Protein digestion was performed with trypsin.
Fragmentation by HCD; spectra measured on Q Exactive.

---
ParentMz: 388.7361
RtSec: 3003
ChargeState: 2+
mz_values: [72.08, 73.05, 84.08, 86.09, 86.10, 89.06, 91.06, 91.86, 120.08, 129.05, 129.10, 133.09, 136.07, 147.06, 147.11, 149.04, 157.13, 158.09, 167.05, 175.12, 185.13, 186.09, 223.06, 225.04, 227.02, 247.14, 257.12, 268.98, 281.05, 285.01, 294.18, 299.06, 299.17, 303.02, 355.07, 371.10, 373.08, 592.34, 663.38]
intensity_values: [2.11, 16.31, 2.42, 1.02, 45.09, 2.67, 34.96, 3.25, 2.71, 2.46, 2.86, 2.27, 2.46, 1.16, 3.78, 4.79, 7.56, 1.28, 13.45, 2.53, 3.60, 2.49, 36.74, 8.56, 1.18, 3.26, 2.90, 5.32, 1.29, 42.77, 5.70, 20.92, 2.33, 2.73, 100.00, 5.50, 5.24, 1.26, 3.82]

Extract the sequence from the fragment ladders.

The 2+ precursor ion, m/z 388.7361, has neutral mass 775.458 Da.

y series | from C-terminus | start H2O + H+ (19.018):
y1 147.11: +128.09 = K
y2 294.18: +147.07 = F
y? 592.34: +298.16 = unidentified residues
y? 663.38: +71.04 = A
Gap between the last y ion and the whole peptide (MH+): 113.08 = L/I

b ladder (N-terminus first), start = proton (1.007):
b2 185.13: +184.12 = a gap that may be A + L/I (this step gives no order)
b3 299.17: +114.04 = N

The complement of y 294.18 lies 184.12 from b 299.17: a gap that may be A + L/I (this step gives no order)

Combined: LAN<184.12>FK. These steps give only the mass of each gap. L stands for leucine or isoleucine, which have the same mass.

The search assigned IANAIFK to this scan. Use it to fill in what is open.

AI accounts for the 184.12 gap (calc. 184.121).
The peptide's calculated mass is 775.459 Da.

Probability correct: 0.98
Explained peaks:
84.08	imm. K-NH3
86.10	imm. L/I
120.08	imm. F
129.10	y(1)-H2O
147.11	y(1)
157.13	a(2)
185.13	b(2)
294.18	y(2)
299.17	b(3)
592.34	y(5)
663.38	y(6)